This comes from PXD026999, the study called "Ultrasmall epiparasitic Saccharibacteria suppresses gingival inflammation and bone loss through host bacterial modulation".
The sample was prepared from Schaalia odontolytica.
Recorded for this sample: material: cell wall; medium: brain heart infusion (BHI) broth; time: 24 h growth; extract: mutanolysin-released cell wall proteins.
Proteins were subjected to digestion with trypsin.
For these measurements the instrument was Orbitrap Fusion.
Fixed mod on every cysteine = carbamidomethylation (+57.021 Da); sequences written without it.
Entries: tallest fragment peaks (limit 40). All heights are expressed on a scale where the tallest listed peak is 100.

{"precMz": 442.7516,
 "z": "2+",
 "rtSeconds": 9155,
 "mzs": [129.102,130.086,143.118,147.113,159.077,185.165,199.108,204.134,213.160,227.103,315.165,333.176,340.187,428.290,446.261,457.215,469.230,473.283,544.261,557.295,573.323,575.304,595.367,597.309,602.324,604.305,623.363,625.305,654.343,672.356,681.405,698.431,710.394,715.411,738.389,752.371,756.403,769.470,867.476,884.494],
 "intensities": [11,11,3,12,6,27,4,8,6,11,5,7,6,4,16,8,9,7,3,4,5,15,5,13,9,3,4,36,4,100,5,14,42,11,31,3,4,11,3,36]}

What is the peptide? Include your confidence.
DANRPALK
Probability: 0.98

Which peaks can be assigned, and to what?
| m/z | ion |
|---|---|
| 710.39 | a7 |
| 884.49 | prec |
| 625.31 | b6 |
| 738.39 | b7 |
| 698.43 | y6 |
| 597.31 | a6 |
| 147.11 | y1 |
| 769.47 | y7 |
| 130.09 | y1-NH3 |
| 129.10 | y1-H2O |
| 457.22 | b4 |
| 159.08 | a2 |
| 681.41 | y6-NH3 |
| 428.29 | y4 |